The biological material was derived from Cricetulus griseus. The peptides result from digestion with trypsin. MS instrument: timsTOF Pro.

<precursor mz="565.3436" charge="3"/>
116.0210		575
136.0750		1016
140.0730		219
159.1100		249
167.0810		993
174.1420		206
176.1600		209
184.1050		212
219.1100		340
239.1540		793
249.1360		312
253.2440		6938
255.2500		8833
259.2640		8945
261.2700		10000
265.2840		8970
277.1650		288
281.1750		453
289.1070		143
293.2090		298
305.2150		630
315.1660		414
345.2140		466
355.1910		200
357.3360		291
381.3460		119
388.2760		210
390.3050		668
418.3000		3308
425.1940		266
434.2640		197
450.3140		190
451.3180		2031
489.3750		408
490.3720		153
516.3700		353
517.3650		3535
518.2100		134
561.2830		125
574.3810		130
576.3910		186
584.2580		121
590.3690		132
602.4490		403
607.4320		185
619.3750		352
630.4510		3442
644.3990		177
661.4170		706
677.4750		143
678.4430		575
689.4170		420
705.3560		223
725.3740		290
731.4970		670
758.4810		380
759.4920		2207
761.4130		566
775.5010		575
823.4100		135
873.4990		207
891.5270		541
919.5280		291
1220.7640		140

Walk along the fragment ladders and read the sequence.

Since the precursor at m/z 565.3436 has charge 3+, its neutral mass is 1693.009 Da.

y series, C-terminal end first, starting from the mass of water plus a proton (19.018):
y1 451.3180: +432.3002 = K(+304.21)
y3 678.4430: +227.1250 = a mass that would fit A + R, or L/I + N, or Q + V
y4 775.5010: +97.0580 = P
Step from the final y ion to the whole peptide (MH+): 918.52 = an unresolved gap

Reading the b ions from the N-terminus, with a proton (1.007) as the start:
b1 418.3000: +417.2927 = L/I with the terminal +304.21
b2 517.3650: +99.0650 = V
b3 630.4510: +113.0860 = L/I
b4 759.4920: +129.0410 = E
b5 919.5280: +160.0360 = C(+57.02)

The steps fix (+304.21)-LVLEC(+57.02)P[227.1250]K(+304.21), where a mass stands for residues that they leave open. L stands for leucine or isoleucine, which have the same mass.

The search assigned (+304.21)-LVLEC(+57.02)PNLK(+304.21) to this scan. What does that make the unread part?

227.1250 Da is NL, whose residues add up to 227.127.
Whole peptide: calculated 1693.009 Da, measured 1693.009.

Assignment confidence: 99%
What each peak is:
whole tag	305.2150
a1	390.3050
b1	418.3000
y1	451.3180
a2	489.3750
b2	517.3650
a3	602.4490
b3	630.4510
y3-NH3	661.4170
y3	678.4430
a4	731.4970
y4-NH3	758.4810
b4	759.4920
y4	775.5010
a5	891.5270
b5	919.5280